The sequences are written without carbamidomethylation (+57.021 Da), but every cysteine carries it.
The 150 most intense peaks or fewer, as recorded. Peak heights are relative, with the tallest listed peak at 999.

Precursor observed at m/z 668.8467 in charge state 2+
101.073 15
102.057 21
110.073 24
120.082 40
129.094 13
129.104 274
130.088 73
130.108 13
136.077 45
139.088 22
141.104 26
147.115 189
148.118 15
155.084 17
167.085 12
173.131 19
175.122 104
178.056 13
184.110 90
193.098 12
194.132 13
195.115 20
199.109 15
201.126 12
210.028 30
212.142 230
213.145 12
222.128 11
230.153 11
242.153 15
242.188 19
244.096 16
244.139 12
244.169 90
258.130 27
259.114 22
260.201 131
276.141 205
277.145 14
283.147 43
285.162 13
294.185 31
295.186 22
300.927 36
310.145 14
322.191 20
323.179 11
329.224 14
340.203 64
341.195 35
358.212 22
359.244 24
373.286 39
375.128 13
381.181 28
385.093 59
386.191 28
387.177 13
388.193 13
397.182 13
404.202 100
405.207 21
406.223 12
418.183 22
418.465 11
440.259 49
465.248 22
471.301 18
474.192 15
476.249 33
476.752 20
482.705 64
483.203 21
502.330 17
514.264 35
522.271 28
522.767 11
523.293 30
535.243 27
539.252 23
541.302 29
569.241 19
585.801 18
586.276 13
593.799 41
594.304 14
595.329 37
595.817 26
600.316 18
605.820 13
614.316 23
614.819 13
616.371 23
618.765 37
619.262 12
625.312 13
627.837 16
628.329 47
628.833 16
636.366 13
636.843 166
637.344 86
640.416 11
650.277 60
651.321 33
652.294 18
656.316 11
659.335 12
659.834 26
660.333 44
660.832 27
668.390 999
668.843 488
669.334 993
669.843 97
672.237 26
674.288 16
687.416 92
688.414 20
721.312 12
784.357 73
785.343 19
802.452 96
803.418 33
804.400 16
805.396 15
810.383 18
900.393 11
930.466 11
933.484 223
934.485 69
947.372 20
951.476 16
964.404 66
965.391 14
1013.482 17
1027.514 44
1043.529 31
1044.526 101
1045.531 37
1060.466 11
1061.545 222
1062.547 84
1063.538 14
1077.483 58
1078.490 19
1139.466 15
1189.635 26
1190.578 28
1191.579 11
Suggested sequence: M[Oxidation]KQMDANEIIK
Confidence in the match: high
Monoisotopic mass: 1335.6527 Da
Error: +19.6 ppm
Backbone bonds with an ion: 10 of 10
Organism: Brochothrix thermosphacta
Neutral mass: 1335.679 Da
Fragment assignments:
101.073  immonium Q
102.057  immonium E
129.104  y1-H2O
130.088  y1-NH3
130.108  y1-H2O+i
147.115  y1
148.118  y1+i
212.142  b2-CH4SO
213.145  b2-CH4SO+i
242.188  y2-H2O
258.130  b2-H2O
259.114  b2-NH3
260.201  y2
276.141  b2
277.145  b2+i
340.203  b3-CH4SO
373.286  y3
386.191  b3-H2O
387.177  b3-NH3
404.202  b3
405.207  b3+i
418.183  b7(2+)
474.192  b8-NH3(2+)
482.705  b8(2+)
483.203  b8(2+)+i
502.330  y4
522.271  y9-H2O(2+)
535.243  b4
539.252  b9(2+)
586.276  b5-CH4SO
595.329  y10(2+)
616.371  y5
636.843  precursor-CH4SO(2+)
637.344  precursor-CH4SO(2+)+i
650.277  b5
659.834  precursor-H2O(2+)
660.333  precursor-NH3(2+)
660.832  precursor-NH3(2+)+i
668.843  precursor(2+)
687.416  y6
688.414  y6+i
721.312  b6
802.452  y7
933.484  y8
934.485  y8+i
947.372  b8-NH3
964.404  b8
1013.482  b9-CH4SO
1043.529  y9-H2O
1044.526  y9-NH3
1045.531  y9-NH3+i
1060.466  b9-NH3
1061.545  y9
1062.547  y9+i
1077.483  b9
1078.490  b9+i
1189.635  y10
1190.578  b10
1191.579  b10+i

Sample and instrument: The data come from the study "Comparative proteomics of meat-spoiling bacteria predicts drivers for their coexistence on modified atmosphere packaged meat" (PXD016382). The sample: material: bacterial cells; medium: meat simulation medium; time: exponential growth phase. Digestion of the proteins employed trypsin. Instrument = Q Exactive HF-X; fragmentation = HCD.